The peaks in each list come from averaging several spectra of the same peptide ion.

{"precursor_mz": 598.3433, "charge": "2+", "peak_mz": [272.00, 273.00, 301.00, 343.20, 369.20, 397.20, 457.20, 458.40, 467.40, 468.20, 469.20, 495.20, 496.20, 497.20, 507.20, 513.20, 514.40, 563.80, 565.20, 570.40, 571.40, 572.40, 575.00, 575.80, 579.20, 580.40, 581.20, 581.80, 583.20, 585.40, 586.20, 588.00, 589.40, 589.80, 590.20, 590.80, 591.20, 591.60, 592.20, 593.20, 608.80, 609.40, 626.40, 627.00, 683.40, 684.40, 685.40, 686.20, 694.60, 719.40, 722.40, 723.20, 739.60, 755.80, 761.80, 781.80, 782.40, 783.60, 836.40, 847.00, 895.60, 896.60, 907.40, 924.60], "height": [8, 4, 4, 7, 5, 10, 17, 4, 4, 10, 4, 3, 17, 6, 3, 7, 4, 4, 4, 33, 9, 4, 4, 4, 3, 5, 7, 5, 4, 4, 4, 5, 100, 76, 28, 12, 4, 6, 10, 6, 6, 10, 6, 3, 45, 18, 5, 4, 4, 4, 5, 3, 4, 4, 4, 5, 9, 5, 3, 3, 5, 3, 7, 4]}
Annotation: 272.00 (y2), 301.00 (b3), 343.20 (y3), 397.20 (b4-NH3), 457.20 (y4), 458.40 (y4 isotope), 495.20 (b5-H2O), 496.20 (b5-NH3), 497.20 (b5-NH3 isotope), 513.20 (b5), 570.40 (y5), 571.40 (y5 isotope), 589.40 (prec-H2O++), 626.40 (b6), 683.40 (y6), 684.40 (y6 isotope), 722.40 (b7-NH3), 782.40 (y7), 783.60 (y7 isotope), 836.40 (b8-NH3), 895.60 (y8), 896.60 (y8 isotope), 907.40 (b9-NH3), 924.60 (b9)
Best candidate: QGDLVIINAPR
Match confidence: firm, 99%
Modifications: none
Elemental formula: C52H90N16O16
Monoisotopic mass: 1194.6721 Da
Share of listed intensity explained: 53%
Protein: Probable imidazolonepropionase (amdhd1, Q7SXK5)
Residues: 389-399
Residues whose order the peaks leave open: Q1-D3, P10-R11

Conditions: The sample was obtained from Danio rerio. Note that fragmentation was by CID. Fragment m/z values are accurate only to about 0.5.